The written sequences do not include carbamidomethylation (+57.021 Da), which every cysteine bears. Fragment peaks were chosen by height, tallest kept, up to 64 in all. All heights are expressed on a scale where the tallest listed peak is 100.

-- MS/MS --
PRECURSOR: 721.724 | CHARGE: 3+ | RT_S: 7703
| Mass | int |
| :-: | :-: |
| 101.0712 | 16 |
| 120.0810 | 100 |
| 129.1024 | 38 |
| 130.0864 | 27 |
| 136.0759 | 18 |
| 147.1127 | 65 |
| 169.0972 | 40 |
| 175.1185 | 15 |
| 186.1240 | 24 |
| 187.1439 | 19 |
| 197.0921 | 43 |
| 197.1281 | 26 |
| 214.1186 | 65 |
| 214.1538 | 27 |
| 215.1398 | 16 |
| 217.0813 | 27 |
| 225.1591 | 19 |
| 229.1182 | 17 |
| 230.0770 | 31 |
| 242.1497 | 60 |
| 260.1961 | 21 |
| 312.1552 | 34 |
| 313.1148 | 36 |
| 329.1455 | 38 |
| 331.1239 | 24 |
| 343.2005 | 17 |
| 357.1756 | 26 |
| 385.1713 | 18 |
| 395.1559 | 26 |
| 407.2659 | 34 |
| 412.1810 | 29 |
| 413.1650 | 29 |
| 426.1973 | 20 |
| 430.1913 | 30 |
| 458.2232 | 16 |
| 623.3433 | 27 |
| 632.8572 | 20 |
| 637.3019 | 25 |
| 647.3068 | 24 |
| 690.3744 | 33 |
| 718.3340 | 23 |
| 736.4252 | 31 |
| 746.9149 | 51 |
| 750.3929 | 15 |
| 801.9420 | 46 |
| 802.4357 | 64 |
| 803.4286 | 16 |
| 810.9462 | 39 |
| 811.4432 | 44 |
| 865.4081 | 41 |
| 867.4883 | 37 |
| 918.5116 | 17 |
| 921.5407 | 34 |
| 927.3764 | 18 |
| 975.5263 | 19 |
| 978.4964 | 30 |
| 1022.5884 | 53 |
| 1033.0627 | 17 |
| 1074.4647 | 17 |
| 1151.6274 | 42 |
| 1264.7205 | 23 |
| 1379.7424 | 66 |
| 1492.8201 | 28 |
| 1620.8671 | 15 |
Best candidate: VNDTIQIDLETGKITDFIK - 99%
Mods: none
Calculated monoisotopic mass: 2162.1471 Da
Species: Mus musculus
Order taken from the database: V1-N2, G12-K13, T15-D16
Fragment ions: 101.07 [imm. Q], 120.08 [imm. F], 129.10 [y1-H2O], 130.09 [y1-NH3], 147.11 [y1], 186.12 [a2], 187.14 [TI-CO internal], 197.09 [b2-NH3], 197.13 [TI-H2O internal], 214.12 [b2], 214.15 [IQ-CO internal], 215.14 [TI internal], 217.08 [DT internal], 229.12 [ID internal], 230.08 [ND internal], 242.15 [IQ internal], 260.20 [y2], 313.11 [NDT-H2O internal], 329.15 [b3], 331.12 [NDT internal], 343.20 [TIQ internal], 357.18 [QID internal], 407.27 [y3], 412.18 [b4-H2O], 413.17 [b4-NH3], 430.19 [b4], 458.22 [DTIQ internal], 623.34 [y5], 632.86 [y11++], 690.37 [y12++], 736.43 [y6], 746.91 [y13++], 801.94 [y14-H2O++], 802.44 [y14-NH3++], 810.95 [y14++], 811.44 [y14++ 13C], 867.49 [y15++], 921.54 [y8], 975.53 [y17++], 1022.59 [y9], 1151.63 [y10], 1264.72 [y11], 1379.74 [y12], 1492.82 [y13]

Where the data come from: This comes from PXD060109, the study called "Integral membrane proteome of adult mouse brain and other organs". The sample under study is from Mus musculus. Label-free quantitative proteomics of integral membrane fractions from brain and other organs of adult wild-type mice, used to compare the abundance of calcium transport systems (PMCA, NCX, SERCA) across tissues. There is one run per tissue. The sample: genotype: wild type; material: bladder; extract: integral membrane fraction (carbonate-extracted); time: adult. The enzyme used for digestion was trypsin.